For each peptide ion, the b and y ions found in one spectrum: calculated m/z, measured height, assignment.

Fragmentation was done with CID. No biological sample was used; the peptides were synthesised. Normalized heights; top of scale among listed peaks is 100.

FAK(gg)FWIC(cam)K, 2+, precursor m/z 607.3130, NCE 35
753.375|100.0 y5
461.251|80.0 b3
498.260|77.0 y6^2
307.143|45.0 y2
907.482|29.0 b6
420.228|28.0 y3
995.513|28.0 y6
534.260|25.0 b7^2
794.398|19.0 b5
1067.513|19.0 b7
219.113|5.0 b2
1066.550|4.0 y7

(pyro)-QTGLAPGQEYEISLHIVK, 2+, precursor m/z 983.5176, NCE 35
756.906|100.0 y13^2
1512.806|30.0 y13
792.425|23.0 y14^2
696.440|11.0 y6
1101.630|10.0 y9
383.193|8.0 b4
1230.673|8.0 y10
938.567|7.0 y8
809.524|6.0 y7
496.324|5.0 y4
454.230|4.0 b5
1415.753|3.0 y12
609.408|2.0 y5
865.405|2.0 b9
877.478|2.0 y16^2
1358.731|2.0 y11
1819.922|2.0 b17
359.265|1.0 y3
708.380|1.0 y12^2
1583.843|1.0 y14
1607.770|1.0 b15
1720.854|1.0 b16

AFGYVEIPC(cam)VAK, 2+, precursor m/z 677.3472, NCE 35
816.428|100.0 y7
574.302|97.0 y5
915.497|80.0 y8
780.393|60.0 b7
538.266|42.0 b5
687.386|29.0 y6
439.198|23.0 b4
667.309|22.0 b6
1135.582|21.0 y10
1136.544|19.0 b10
276.134|9.0 b3
568.294|7.0 y10^2
1078.560|7.0 y9
219.113|5.0 b2
539.784|5.0 y9^2
641.829|5.0 y11^2
1207.582|4.0 b11
218.150|3.0 y2
477.249|2.0 y4
877.445|2.0 b8
317.218|1.0 y3
458.252|1.0 y8^2
1037.476|1.0 b9

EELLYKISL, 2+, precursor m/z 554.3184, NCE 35
460.313|100.0 y4
623.376|85.0 y5
736.460|24.0 y6
219.134|15.0 y2
849.544|15.0 y7
889.503|11.0 b7
372.177|9.0 b3
425.276|8.0 y7^2
485.261|8.0 b4
648.324|8.0 b5
259.092|7.0 b2
976.535|5.0 b8
332.218|4.0 y3
488.771|3.0 b8^2
489.797|2.0 y8^2
776.419|2.0 b6

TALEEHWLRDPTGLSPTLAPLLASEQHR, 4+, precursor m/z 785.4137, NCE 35
1045.039|100.0 b19^2
626.309|48.0 b10^2
944.518|48.0 y18^2
727.348|41.0 y6
1050.569|38.0 y9
853.928|36.0 b15^2
953.516|35.0 y8
525.788|34.0 y9^2
656.311|31.0 y5
716.899|22.0 y13^2
840.432|21.0 y7
758.085|20.0 y21^3
1150.108|20.0 b21^2
767.074|15.0 b21^3
845.468|15.0 y16^2
865.798|15.0 y23^3
820.112|14.0 y22^3
908.812|14.0 y24^3
1009.521|13.0 b18^2
697.029|12.0 b19^3
729.380|12.0 b20^3
720.390|11.0 y20^3
760.415|11.0 y14^2
951.826|11.0 y25^3
1002.031|11.0 y19^2
569.279|10.0 y4
753.870|10.0 b13^2
810.412|10.0 b14^2
980.484|10.0 b8
630.014|7.0 y18^3
725.360|7.0 b12^2
867.400|7.0 b7
989.521|7.0 y26^3
561.307|6.0 y10^2
673.350|6.0 b18^3
1121.606|6.0 y10
440.236|5.0 y3
668.373|5.0 y12^2
681.320|5.0 b6
988.845|5.0 b27^3
420.720|4.0 y7^2
635.655|4.0 b17^3
674.836|4.0 b11^2
804.769|4.0 b22^3
828.448|4.0 b23^3
902.455|4.0 b16^2
1013.200|4.0 y27^3
312.178|3.0 y2
328.659|3.0 y5^2
540.611|3.0 b14^3
563.981|3.0 y16^3
816.957|3.0 y15^2
857.459|3.0 b24^3
895.992|3.0 y17^2
900.473|3.0 b25^3
943.159|3.0 b26^3
1136.585|3.0 b9
1206.650|3.0 b22^2
1251.612|3.0 b10
364.178|2.0 y6^2
477.262|2.0 y8^2
490.745|2.0 b8^2
544.261|2.0 b5
544.974|2.0 y15^3
617.849|2.0 y11^2
1080.082|2.0 y20^2
1093.566|2.0 b20^2
1242.168|2.0 b23^2
1432.791|2.0 y13
243.121|1.0 y6^3
286.176|1.0 b3
379.533|1.0 b9^3
415.219|1.0 b4
478.268|1.0 y13^3
1285.684|1.0 b24^2

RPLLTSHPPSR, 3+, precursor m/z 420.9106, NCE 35
456.257|100.0 y4
228.632|49.0 y4^2
403.238|45.0 b7^2
668.409|30.0 b6
359.204|23.0 y3
805.468|23.0 b7
581.377|9.0 b5
552.812|7.0 y10^2
297.161|6.0 y5^2
500.290|4.0 b9^2
593.315|3.0 y5
175.119|2.0 y1
254.161|2.0 b2
340.677|2.0 y6^2
480.329|2.0 b4
543.806|2.0 b10^2
262.151|1.0 y2
367.245|1.0 b3
451.764|1.0 b8^2

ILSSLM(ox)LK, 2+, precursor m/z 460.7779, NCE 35
694.380|100.0 y6
227.175|31.0 b2
607.348|5.0 y5
807.464|4.0 y7
314.207|3.0 b3
404.236|2.0 y7^2
407.232|2.0 y3
520.316|2.0 y4

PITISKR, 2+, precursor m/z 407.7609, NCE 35
604.378|100.0 y5
390.246|58.0 y3
211.144|19.0 b2
312.192|16.0 b3
503.330|13.0 y4
303.214|10.0 y2
175.119|7.0 y1
359.235|5.0 y6^2
717.462|4.0 y6
640.403|3.0 b6
320.705|2.0 b6^2
425.276|2.0 b4
512.308|2.0 b5

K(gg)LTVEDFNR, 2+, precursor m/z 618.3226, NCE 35
880.416|100.0 y7
356.229|39.0 b2
680.300|32.0 y5
779.368|31.0 y6
457.277|21.0 b3
436.230|18.0 y3
551.257|18.0 y4
556.345|18.0 b4
685.388|10.0 b5
800.415|9.0 b6
993.500|4.0 y8
289.162|3.0 y2
390.188|3.0 y6^2
947.483|3.0 b7
440.712|2.0 y7^2
1061.526|2.0 b8
343.198|1.0 b5^2
400.711|1.0 b6^2

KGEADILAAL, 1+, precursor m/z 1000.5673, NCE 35
869.473|100.0 b9
798.436|62.0 b8
727.398|39.0 b7
614.314|19.0 b6
501.230|12.0 b5
386.203|3.0 b4
872.472|2.0 y9